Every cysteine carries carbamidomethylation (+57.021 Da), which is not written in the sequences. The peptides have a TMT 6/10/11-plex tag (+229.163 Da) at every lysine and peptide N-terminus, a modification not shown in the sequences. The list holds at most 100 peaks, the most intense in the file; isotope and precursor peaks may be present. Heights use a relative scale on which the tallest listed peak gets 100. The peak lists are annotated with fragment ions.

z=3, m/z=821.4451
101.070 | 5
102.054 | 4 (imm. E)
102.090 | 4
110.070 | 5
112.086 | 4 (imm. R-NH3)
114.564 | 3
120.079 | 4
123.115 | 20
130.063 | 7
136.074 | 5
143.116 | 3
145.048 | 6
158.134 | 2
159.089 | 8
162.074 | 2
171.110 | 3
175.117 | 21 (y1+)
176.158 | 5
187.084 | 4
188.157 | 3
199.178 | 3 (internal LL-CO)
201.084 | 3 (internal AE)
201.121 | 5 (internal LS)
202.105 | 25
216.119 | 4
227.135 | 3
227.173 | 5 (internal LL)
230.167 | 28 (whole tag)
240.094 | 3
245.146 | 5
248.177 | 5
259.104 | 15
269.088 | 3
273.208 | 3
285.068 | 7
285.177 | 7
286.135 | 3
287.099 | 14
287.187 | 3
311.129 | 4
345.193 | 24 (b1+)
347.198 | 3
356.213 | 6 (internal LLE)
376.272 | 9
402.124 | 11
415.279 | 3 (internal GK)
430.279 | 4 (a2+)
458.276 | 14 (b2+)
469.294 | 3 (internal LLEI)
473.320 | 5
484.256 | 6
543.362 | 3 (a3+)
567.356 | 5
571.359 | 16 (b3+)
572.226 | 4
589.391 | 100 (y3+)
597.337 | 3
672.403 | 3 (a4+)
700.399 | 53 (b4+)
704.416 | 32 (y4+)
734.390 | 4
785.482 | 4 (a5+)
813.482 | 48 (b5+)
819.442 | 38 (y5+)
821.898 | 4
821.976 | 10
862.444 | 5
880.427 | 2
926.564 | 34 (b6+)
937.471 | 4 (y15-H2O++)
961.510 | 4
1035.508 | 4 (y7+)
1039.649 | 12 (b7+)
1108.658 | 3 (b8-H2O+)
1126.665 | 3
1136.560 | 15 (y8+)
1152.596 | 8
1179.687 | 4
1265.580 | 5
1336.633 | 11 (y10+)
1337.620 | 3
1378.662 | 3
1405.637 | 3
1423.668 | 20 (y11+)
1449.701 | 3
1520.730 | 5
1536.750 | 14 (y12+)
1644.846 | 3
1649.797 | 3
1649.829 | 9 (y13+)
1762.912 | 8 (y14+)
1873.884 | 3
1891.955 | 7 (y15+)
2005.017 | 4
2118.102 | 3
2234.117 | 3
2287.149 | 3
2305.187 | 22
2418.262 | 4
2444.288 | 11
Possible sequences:
1. DLLEILLSAETTDDDGKR - 0.99
Modifications: only the fixed ones
Elemental formula: C100[13C]8H182N24[15N]2O38
Calculated monoisotopic mass: 2461.3317 Da
Bond coverage: 14 of 17
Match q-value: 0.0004
Taxon: Nematostella vectensis
Residues the ladder does not order: A9-E10, T12-D13, G16-K17

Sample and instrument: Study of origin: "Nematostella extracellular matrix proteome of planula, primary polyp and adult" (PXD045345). This sample is of Nematostella vectensis origin. Recorded for this sample: material: decellularized mesoglea (extracellular matrix). The protease here was trypsin. Analysis was carried out on Q Exactive.